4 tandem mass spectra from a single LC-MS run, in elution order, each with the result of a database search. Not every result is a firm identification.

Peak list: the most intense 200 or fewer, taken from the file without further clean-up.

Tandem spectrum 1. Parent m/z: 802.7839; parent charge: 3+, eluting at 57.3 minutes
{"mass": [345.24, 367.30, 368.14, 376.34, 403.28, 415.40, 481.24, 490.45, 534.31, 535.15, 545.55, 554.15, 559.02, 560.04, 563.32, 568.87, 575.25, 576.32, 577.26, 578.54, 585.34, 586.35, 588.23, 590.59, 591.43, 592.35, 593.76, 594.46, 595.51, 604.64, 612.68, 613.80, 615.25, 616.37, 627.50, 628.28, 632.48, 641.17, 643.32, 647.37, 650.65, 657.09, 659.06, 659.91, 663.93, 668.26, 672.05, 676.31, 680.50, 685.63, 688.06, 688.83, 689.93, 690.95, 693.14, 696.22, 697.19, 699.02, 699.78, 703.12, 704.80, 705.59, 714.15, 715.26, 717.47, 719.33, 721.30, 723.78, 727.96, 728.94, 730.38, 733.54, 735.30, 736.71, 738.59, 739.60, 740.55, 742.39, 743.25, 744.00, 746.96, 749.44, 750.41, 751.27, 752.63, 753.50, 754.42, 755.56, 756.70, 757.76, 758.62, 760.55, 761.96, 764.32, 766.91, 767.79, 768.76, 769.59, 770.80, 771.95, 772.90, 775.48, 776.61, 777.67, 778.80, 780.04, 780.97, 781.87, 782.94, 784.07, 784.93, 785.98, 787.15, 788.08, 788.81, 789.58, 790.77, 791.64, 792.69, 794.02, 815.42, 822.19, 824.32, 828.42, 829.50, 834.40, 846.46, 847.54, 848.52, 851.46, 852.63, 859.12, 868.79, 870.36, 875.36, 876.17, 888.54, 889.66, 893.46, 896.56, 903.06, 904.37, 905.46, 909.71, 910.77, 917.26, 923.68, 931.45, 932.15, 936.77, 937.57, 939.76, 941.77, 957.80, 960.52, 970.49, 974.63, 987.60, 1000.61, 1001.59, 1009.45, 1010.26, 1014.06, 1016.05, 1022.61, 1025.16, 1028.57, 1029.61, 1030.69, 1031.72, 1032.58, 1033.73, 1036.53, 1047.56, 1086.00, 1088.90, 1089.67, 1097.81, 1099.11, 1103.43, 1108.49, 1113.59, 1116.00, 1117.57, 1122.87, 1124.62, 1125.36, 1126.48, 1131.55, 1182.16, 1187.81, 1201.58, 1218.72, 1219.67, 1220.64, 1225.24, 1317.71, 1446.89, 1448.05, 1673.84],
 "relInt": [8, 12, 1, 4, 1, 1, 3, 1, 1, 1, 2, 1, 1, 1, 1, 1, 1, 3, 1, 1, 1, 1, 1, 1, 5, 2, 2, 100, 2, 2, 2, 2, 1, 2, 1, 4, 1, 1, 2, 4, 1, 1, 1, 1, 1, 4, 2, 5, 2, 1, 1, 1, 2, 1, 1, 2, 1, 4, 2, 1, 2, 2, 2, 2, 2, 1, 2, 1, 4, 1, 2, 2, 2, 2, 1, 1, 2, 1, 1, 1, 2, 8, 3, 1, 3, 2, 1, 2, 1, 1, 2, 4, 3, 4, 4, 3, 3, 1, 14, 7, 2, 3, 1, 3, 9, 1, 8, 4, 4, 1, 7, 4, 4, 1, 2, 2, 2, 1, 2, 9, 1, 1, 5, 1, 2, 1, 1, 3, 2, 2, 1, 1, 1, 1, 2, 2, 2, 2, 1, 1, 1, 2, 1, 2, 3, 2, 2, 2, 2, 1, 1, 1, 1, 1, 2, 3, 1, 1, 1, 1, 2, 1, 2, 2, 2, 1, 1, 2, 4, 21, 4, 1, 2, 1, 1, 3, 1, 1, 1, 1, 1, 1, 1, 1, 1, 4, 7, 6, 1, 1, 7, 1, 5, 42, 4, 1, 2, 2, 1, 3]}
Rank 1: [+229.1629]-N[+0.9840]TVSQSISGDPEIDK[+229.1629]K[+229.1629] (0.95)
Peak assignments: {"345.24": "b1", "367.30": "y2(2+)", "376.34": "y1", "594.46": "y6(2+)", "680.50": "y8(2+)", "733.54": "y2", "760.55": "b5", "770.80": "b13-H2O(2+)", "829.50": "b6-H2O", "847.54": "b6", "960.52": "b7", "1016.05": "b15(2+)", "1031.72": "y15(2+)", "1187.81": "y6", "1219.67": "b10", "1220.64": "b10 M+1", "1673.84": "b14"}

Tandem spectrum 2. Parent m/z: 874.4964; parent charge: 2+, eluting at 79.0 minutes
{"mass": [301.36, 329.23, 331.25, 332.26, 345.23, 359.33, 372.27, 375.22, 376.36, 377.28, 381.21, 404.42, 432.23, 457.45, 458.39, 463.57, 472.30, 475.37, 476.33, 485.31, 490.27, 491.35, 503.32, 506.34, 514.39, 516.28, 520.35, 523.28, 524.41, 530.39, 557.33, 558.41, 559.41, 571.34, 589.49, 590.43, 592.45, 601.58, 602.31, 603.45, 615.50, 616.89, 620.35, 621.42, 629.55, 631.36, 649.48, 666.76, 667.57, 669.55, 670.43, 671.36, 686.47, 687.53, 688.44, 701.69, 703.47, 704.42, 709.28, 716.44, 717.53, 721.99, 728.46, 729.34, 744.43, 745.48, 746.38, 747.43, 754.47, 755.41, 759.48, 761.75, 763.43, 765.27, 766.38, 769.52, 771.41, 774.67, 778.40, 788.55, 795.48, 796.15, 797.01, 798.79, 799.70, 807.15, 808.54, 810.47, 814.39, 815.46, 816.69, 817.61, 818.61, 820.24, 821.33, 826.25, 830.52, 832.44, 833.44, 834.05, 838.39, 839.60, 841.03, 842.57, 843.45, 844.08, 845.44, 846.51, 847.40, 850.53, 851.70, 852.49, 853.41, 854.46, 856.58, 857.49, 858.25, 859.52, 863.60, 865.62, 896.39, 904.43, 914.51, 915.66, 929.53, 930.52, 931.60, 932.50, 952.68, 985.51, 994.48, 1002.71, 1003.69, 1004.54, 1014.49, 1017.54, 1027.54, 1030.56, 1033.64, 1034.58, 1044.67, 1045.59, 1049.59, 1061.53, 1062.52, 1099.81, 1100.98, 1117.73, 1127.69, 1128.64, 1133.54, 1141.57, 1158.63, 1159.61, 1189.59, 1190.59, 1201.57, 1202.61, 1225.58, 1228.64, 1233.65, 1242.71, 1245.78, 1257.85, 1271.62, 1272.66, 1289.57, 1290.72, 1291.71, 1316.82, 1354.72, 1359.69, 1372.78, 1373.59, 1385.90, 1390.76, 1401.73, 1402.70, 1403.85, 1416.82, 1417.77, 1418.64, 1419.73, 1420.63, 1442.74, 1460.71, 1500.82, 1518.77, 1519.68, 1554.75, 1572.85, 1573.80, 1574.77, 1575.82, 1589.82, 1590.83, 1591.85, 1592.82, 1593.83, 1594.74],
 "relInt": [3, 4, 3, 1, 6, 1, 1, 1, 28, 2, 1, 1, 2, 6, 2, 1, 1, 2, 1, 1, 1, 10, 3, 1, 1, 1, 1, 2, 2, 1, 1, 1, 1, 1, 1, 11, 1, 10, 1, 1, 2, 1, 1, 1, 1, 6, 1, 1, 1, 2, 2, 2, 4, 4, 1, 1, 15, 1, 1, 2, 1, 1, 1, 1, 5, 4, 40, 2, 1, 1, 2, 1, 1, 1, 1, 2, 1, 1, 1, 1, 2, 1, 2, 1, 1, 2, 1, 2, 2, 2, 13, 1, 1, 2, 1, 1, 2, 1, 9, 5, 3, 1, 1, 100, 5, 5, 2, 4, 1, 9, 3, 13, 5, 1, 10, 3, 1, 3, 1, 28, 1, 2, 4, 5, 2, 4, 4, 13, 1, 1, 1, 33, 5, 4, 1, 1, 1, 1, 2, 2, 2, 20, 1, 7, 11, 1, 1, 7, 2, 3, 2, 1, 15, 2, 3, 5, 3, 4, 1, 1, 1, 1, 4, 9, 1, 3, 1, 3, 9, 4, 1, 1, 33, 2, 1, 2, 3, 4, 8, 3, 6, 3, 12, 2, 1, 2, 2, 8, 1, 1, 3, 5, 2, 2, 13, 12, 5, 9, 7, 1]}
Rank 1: [+229.1629]-DSAQN[+0.9840]SVIIVDK[+229.1629] (0.98)
Peak assignments: {"345.23": "b1", "376.36": "y1", "377.28": "y1 M+1", "475.37": "a3", "491.35": "y2", "503.32": "b3", "590.43": "y3", "631.36": "b4", "686.47": "y4-NH3", "703.47": "y4", "704.42": "y4 M+1", "746.38": "b5", "747.43": "b5 M+1", "815.46": "b6-H2O", "816.69": "y5", "817.61": "y5 M+1", "833.44": "b6", "865.62": "precursor-H2O(2+)", "914.51": "b7-H2O", "915.66": "y6", "932.50": "b7", "1002.71": "y7", "1003.69": "y7 M+1", "1045.59": "b8", "1117.73": "y8", "1158.63": "b9", "1159.61": "b9 M+1", "1245.78": "y9", "1257.85": "b10", "1316.82": "y10", "1372.78": "b11", "1373.59": "b11 M+1", "1403.85": "y11"}

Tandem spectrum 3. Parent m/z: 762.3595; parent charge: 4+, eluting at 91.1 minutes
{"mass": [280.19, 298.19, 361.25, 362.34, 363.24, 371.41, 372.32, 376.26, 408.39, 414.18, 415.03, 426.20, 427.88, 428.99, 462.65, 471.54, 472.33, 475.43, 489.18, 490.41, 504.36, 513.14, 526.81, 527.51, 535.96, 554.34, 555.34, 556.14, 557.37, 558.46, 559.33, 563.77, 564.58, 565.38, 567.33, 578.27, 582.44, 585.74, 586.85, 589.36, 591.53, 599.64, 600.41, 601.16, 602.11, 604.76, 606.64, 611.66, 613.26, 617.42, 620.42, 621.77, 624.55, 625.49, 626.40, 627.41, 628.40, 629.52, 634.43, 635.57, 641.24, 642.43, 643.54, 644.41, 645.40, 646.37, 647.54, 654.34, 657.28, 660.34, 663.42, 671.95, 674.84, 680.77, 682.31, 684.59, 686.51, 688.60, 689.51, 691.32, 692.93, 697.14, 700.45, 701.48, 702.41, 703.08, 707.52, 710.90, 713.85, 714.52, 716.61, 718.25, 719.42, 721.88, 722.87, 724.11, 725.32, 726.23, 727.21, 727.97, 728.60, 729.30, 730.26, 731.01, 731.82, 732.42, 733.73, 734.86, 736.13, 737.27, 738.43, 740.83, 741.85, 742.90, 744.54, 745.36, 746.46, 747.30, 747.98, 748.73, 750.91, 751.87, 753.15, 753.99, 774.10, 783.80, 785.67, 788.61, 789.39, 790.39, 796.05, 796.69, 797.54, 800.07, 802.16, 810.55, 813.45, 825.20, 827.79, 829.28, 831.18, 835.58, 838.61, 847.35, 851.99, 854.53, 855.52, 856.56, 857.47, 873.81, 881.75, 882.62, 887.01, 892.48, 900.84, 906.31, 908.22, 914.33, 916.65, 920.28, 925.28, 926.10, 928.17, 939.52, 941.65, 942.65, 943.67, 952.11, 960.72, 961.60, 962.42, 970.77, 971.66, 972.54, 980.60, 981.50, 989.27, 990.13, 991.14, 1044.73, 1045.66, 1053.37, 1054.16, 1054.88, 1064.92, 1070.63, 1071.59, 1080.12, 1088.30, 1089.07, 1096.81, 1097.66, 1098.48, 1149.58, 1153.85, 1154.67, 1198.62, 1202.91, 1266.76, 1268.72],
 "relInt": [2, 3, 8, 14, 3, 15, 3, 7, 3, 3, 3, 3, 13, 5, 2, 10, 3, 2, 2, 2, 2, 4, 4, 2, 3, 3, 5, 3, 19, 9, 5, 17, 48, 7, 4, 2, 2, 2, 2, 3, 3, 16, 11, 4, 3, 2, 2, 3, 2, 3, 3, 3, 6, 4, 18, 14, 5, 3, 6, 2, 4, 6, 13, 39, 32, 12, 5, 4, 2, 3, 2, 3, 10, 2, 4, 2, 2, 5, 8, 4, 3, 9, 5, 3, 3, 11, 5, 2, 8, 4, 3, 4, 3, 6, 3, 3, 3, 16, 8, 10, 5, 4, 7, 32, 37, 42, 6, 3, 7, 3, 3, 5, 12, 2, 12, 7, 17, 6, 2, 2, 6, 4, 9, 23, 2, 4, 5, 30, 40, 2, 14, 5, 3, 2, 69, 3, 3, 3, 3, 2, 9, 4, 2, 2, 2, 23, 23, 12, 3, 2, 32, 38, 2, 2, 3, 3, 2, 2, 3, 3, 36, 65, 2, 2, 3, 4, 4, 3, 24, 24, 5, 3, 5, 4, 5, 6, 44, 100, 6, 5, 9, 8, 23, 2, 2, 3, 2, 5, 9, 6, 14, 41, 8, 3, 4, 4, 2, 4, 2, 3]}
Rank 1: [+229.1629]-MPVSPISQGASWAQEDQ[+0.9840]QDADEDRR (0.25) or [+229.1629]-MPVSPISQGASWAQEDQQ[+0.9840]DADEDRR (0.25) or [+229.1629]-MPVSPISQGASWAQ[+0.9840]EDQQDADEDRR (0.20) or [+229.1629]-MPVSPISQGASWAQEDQQDADEDRR via the M+1 peak (0.15)
Peak assignments under the best match: {"361.25": "b1", "371.41": "b5(2+)", "557.37": "b3", "558.46": "b3 M+1", "626.40": "b4-H2O", "644.41": "b4", "689.51": "y11(2+)", "731.82": "y19(3+)", "753.15": "y12(2+)", "802.16": "y21(3+)", "854.53": "b6", "881.75": "y14(2+)", "925.28": "y15(2+)", "941.65": "b7", "989.27": "y17(2+)", "1096.81": "y19(2+)"}

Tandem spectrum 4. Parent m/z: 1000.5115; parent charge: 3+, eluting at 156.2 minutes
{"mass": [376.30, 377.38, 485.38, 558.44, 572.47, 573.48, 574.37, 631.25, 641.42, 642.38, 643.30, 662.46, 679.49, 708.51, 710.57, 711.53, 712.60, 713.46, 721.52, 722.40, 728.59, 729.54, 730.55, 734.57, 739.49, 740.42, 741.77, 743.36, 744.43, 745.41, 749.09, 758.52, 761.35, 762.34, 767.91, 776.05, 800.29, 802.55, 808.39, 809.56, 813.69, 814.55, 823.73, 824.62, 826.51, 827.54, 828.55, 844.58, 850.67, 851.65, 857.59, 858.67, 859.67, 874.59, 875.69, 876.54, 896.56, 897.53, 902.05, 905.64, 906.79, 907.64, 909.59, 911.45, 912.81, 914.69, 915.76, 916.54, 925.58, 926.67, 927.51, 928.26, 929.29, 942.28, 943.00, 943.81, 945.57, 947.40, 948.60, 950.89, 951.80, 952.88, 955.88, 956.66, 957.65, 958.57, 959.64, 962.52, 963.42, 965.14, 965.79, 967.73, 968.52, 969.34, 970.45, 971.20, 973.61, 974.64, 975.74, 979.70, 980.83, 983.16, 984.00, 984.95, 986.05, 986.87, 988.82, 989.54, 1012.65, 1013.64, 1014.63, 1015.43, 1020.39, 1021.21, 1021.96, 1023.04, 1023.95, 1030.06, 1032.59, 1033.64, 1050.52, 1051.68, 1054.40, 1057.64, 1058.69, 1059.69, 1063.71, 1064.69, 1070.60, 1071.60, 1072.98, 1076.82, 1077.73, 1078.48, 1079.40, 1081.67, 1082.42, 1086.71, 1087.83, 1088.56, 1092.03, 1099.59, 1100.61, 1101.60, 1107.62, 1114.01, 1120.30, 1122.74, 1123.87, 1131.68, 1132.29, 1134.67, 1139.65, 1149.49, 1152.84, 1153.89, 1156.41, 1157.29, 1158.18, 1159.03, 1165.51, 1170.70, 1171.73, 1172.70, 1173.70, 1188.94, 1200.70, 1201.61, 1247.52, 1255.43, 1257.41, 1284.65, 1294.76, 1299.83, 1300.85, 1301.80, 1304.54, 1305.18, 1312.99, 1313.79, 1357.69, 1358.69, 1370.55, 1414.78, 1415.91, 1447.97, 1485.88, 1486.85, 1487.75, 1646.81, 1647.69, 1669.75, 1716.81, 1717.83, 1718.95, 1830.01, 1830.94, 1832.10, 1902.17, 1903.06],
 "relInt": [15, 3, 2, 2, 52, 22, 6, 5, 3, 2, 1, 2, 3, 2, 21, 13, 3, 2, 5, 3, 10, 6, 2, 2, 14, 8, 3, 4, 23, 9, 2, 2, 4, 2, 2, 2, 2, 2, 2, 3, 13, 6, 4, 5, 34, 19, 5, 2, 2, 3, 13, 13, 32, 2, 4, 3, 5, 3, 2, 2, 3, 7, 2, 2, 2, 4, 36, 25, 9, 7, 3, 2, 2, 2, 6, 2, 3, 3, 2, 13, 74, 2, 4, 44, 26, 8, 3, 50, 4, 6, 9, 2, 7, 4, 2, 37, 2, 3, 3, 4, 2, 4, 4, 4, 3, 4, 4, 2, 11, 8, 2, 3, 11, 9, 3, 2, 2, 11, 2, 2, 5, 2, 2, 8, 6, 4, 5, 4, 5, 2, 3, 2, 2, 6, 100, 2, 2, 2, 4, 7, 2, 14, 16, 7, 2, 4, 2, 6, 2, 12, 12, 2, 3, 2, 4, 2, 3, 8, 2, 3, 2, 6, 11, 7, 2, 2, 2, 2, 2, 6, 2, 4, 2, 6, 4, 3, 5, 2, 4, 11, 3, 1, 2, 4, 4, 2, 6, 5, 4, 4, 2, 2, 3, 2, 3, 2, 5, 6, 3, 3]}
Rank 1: [+229.1629]-TDQGILVTNQDAC[+57.0215]ALASSVSS[+79.9663]PVK[+229.1629] (0.98)
Peak assignments: {"376.30": "y1", "377.38": "y1 M+1", "572.47": "y3", "573.48": "y3 M+1", "641.42": "y4-H3PO4", "728.59": "y5-H3PO4", "729.54": "y5-H3PO4 M+1", "739.49": "y4", "740.42": "y4 M+1", "744.43": "b5", "745.41": "b5 M+1", "826.51": "y5", "857.59": "b6", "914.69": "y7-H3PO4", "915.76": "b15(2+)", "925.58": "y6", "950.89": "b16(2+)", "956.66": "b7", "957.65": "b7 M+1", "1012.65": "y7", "1013.64": "y7 M+1", "1057.64": "b8", "1058.69": "b8 M+1", "1099.59": "y8", "1170.70": "y9", "1171.73": "b9", "1172.70": "b9 M+1", "1299.83": "b10", "1300.85": "b10 M+1", "1414.78": "b11", "1415.91": "b11 M+1", "1485.88": "b12", "1486.85": "b12 M+1", "1716.81": "b14", "1717.83": "b14 M+1", "1830.01": "b15"}

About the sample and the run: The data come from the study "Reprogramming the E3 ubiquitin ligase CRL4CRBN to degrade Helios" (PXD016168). Derived from Homo sapiens. The sample: run type: fraction series; strain: Jurkat; material: cells; health: T-cell acute lymphoblastic leukemia cell line; time: 4 hours; tmt channels: vehicle (DMSO) x3, ALV1 1 µM, ALV2 1 µM; fraction: 11. Proteolytic enzyme: trypsin. The instrument in this experiment was Orbitrap Fusion Lumos; ions were fragmented by CID. Low-resolution MS/MS; allow 0.5 m/z on fragment masses.